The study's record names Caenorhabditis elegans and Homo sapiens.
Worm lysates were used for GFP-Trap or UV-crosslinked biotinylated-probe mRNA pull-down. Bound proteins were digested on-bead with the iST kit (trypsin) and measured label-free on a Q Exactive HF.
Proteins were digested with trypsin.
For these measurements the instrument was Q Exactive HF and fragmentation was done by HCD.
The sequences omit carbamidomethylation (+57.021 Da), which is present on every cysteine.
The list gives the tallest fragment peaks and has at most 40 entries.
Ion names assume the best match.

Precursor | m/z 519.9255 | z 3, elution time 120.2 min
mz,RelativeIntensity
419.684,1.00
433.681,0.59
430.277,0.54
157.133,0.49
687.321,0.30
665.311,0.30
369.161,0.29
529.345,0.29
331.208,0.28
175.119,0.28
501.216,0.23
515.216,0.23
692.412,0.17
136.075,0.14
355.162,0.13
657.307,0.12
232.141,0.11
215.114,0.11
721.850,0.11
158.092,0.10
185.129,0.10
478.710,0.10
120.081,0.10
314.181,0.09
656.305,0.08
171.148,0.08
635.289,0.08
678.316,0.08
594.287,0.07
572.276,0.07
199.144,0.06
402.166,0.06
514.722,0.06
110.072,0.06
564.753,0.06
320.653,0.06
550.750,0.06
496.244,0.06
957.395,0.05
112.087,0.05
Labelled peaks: y4 (430.277) | a2 (157.133) | y12(2+) (687.321) | y5 (529.345) | y3 (331.208) | y1 (175.119) | y6 (692.412) | immonium Y (136.075) | y2 (232.141) | y2-NH3 (215.114) | y1-NH3 (158.092) | b2 (185.129) | y8-NH3(2+) (478.710) | y3-NH3 (314.181) | internal VV-CO (171.148) | y12-H2O(2+) (678.316) | y10(2+) (594.287) | internal VV (199.144) | y13(3+) (496.244) | immonium R-NH3 (112.087)
Candidate: ALGETLNEYVVVGR with a calcium ion in place of two protons (+37.947 Da); the site is not settled (90%)
Protein: Large ribosomal subunit protein eL20 (rpl-18A, O44480)